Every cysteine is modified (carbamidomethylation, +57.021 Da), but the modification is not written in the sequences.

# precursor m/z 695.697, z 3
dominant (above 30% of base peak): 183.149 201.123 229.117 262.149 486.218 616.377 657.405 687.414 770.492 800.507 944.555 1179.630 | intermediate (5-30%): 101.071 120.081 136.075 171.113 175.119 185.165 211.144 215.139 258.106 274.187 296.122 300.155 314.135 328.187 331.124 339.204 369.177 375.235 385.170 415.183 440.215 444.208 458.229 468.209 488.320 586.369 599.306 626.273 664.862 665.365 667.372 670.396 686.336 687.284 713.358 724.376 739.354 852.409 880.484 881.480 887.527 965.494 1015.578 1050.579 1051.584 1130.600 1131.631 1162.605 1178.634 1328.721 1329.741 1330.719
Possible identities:
  DLADALSAPTDAGSLAQLLSR, probability 99%
PTMs: none | Molecular formula: C88H149N25O33 | Calculated mass: 2084.0750 Da | Explained intensity: 61% | Bond coverage: 18 of 20
Marked peaks:
101.071,imm Q
175.119,y1
201.123,a2
229.117,b2
258.106,internal ADA
262.149,y2
296.122,internal PTD-H2O
300.155,b3
314.135,internal PTD
331.124,internal DAGS
375.235,y3
385.170,internal APTD
415.183,b4
468.209,b5-H2O
486.218,b5
488.320,y4
599.306,b6
616.377,y5
664.862,y13 2+
665.365,y13 2+ isotope
670.396,y6-NH3
686.336,b7
687.414,y6
739.354,b8-H2O
800.507,y7
887.527,y8
944.555,y9
1015.578,y10
1130.600,y11
1328.721,y13

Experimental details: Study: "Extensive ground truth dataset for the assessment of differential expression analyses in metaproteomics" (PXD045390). The proteins were cleaved with trypsin. Fragmentation: HCD; instrument: Orbitrap Exploris 480.